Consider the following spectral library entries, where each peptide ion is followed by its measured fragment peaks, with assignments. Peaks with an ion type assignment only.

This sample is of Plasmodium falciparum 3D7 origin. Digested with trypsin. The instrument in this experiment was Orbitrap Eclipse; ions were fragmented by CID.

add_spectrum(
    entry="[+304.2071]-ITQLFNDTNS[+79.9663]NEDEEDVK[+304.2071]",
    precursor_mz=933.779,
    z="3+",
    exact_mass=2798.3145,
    mz=np.array([418.299, 451.320, 519.347, 550.389, 647.405, 665.416, 760.490, 776.448, 794.458, 907.557, 923.498, 1021.600, 1038.526, 1067.968, 1068.466, 1136.627, 1237.675, 1238.677, 1351.712, 1352.717]),
    intensity=np.array([175, 1000, 52, 231, 148, 339, 237, 34, 208, 251, 57, 183, 159, 76, 159, 105, 87, 99, 64, 104]),
    ann=["b1", "y1", "b2", "y2", "b3", "y3", "b4", "y4-H2O", "y4", "b5", "y5", "b6", "y6", "y15-H2O^2", "y15-H2O^2+i", "b7", "b8", "b8+i", "b9", "b9+i"]
)
Assignment confidence: 0.98